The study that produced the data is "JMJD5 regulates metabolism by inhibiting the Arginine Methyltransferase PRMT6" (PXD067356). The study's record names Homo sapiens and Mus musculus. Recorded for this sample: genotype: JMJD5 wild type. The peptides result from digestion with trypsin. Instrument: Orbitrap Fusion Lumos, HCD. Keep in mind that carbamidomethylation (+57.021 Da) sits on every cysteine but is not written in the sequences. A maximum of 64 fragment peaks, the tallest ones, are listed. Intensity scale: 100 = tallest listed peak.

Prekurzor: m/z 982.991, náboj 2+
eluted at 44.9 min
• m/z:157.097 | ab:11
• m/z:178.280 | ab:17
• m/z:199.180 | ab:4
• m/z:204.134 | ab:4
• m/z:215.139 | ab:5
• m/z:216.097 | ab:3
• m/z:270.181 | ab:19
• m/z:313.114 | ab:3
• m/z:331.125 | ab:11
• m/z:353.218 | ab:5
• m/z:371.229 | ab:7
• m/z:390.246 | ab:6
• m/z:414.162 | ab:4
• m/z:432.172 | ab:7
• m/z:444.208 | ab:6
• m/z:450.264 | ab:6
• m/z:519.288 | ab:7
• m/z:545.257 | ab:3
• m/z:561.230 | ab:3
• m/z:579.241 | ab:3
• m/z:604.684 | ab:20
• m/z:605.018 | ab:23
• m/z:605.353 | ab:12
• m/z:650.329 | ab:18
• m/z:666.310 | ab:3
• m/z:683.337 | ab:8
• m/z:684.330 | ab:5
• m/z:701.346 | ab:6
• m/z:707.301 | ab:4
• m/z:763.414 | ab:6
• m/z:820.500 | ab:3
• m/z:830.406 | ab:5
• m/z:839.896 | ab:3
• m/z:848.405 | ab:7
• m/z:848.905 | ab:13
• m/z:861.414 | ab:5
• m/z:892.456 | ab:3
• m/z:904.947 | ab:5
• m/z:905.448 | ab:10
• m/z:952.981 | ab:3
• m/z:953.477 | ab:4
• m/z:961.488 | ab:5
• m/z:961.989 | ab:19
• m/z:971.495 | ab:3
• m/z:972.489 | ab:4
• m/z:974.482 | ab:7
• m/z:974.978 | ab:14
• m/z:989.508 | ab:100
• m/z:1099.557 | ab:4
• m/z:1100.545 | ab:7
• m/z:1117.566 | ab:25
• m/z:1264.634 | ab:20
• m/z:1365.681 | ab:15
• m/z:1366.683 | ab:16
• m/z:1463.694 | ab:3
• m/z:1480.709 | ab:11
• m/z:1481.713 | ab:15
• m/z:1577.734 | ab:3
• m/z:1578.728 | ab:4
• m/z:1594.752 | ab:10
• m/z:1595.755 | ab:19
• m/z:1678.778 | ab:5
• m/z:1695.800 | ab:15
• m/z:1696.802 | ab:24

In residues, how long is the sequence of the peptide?
16 residues.

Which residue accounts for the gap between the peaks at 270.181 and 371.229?
The step is 101.048; threonine (T) has residue mass 101.048 and matches it.

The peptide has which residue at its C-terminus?
It is lysine (K).

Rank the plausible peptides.
(+43.01)-LITNDTFQPEIMERSK
Chance of being right: 85%

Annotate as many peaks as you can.
y3 at 390.246, y4 at 519.288, y5 at 650.329, y6 at 763.414, y7 at 892.456, y8 at 989.508, y9 at 1117.566, y10 at 1264.634, y11 at 1365.681, y12 at 1480.709, y13 at 1594.752, y14 at 1695.800, y15(2+) at 904.947, b1 at 157.097, b2 at 270.181, b3 at 371.229, b6 at 701.346, y8-H2O at 971.495, y8-NH3 at 972.489, y9-H2O at 1099.557, y9-NH3 at 1100.545, y12-NH3 at 1463.694, y13-NH3 at 1577.734, y14-NH3 at 1678.778, y14-NH3(2+) at 839.896, b3-H2O at 353.218, b7-H2O at 830.406, parent-NH3(2+) at 974.482, internal IT at 215.139, internal TN at 216.097, internal TND-H2O at 313.114, internal TND at 331.125, internal TNDT at 432.172, internal ITND at 444.208, y15(2+) M+1 at 905.448, parent-NH3(2+) M+1 at 974.978, y11 M+1 at 1366.683, y12 M+1 at 1481.713, y13-NH3 M+1 at 1578.728, y13 M+1 at 1595.755, y14 M+1 at 1696.802

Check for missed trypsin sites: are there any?
Number missed: 1, directly after R14.

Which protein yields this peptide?
Erbin (ERBIN, Q96RT1, Homo sapiens), residues 770 to 785.

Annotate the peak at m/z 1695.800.
m/z 1695.800 is y14: the last 14 residues (TNDTFQPEIMERSK), charge 1+.